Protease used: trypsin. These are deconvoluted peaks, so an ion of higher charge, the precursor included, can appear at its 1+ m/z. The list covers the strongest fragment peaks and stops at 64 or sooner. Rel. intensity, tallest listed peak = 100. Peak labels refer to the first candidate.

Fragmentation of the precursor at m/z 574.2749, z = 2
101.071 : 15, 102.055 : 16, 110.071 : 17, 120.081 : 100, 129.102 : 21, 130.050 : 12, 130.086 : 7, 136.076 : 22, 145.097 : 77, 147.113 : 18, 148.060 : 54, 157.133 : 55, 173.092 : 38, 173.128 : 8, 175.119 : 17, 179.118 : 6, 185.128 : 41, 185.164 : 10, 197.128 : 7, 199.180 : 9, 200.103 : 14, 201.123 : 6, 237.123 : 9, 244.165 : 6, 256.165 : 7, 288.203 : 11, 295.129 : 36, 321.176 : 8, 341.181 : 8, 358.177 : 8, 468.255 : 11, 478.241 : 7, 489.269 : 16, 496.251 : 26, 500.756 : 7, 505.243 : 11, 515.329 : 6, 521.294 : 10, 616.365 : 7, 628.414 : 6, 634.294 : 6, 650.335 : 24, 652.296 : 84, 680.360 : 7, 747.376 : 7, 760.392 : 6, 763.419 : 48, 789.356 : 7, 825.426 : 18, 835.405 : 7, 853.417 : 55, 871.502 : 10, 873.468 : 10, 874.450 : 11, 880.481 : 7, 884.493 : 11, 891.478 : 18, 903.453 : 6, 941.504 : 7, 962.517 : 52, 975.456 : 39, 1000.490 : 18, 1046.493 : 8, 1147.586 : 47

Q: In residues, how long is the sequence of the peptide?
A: 10 residues.

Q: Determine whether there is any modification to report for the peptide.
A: No reportable modification.

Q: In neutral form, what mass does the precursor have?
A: 1146.535 Da, calculated as (m/z − 1.00728) × 2.

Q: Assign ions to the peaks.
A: imm. E 102.06, imm. H 110.07, imm. F 120.08, y1-H2O 130.05, imm. Y 136.08, a2 145.10, y1 148.06, b2 173.09, y2 295.13, b4-H2O 341.18, internal-PPY 358.18, a5 468.26, b5-H2O 478.24, b5 496.25, internal-PPYF 505.24, y5 652.30, y6 789.36, a8 825.43, b8-H2O 835.41, b8 853.42, y8 975.46, b9 1000.49, y9 1046.49

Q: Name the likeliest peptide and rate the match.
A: TASVHPPYFE (confidence 99%)

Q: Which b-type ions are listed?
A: b2, b5, b8 and b9.

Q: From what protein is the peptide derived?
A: Histone H1-like (LOC104247469, A0A1U7YSJ5, Nicotiana sylvestris), residues 53 to 62 (other genes whose proteins hold it: 1).